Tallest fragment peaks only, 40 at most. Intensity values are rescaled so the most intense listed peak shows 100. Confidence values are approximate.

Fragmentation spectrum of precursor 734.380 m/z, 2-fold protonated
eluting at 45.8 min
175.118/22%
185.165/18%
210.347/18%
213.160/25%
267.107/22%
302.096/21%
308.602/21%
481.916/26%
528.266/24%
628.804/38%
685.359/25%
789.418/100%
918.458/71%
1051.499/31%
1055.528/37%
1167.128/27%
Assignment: VLAEHEGNISATAR
Match probability: 0.90
Matched intensity: 61% | Backbone bonds with an ion: 5 of 13 | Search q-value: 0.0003 | Protein's organism: Pseudomonas aeruginosa
Assignments:
| m/z | ion |
|---|---|
| 175.118 | y(1)+ |
| 185.165 | a(2)+ |
| 213.160 | b(2)+ |
| 267.107 | internal-EH |
| 528.266 | y(10)++ |
| 789.418 | y(8)+ |
| 918.458 | y(9)+ |
| 1055.528 | y(10)+ |

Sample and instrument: The sample was taken from Pseudomonas aeruginosa PAO1. Conditions of this sample: material: cells; medium: M9 minimal medium; time: 16 h (mid-log phase). The protein sample was treated with trypsin for digestion. What were the spectra measured on? Q Exactive.